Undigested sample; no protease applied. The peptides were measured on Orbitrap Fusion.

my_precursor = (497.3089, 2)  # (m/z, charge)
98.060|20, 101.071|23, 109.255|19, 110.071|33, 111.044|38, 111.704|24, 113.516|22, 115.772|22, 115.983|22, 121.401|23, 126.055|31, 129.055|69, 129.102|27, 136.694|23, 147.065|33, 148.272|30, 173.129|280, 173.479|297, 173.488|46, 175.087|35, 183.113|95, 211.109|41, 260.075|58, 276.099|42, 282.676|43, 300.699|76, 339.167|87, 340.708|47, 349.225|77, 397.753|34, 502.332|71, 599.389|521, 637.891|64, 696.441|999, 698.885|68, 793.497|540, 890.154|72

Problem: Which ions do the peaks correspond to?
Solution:
- 696.441: y6
- 793.497: y7
- 599.389: y5
- 173.129: a2
- 183.113: b2-H2O
- 502.332: y4

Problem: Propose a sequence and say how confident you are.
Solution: SLPPPTLRI, 99%

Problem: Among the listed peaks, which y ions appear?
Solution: y4, y5, y6 and y7.

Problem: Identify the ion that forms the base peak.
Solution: mz=696.441; ion=y6; description=the last 6 residues (PPTLRI), charge 1+

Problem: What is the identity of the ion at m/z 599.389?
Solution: That's y5 at m/z 599.389, in other words the last 5 residues (PTLRI), charge 1+.

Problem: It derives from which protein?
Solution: Peroxisomal biogenesis factor 39 (PEX39, Q5I0X4), residues 69 to 77.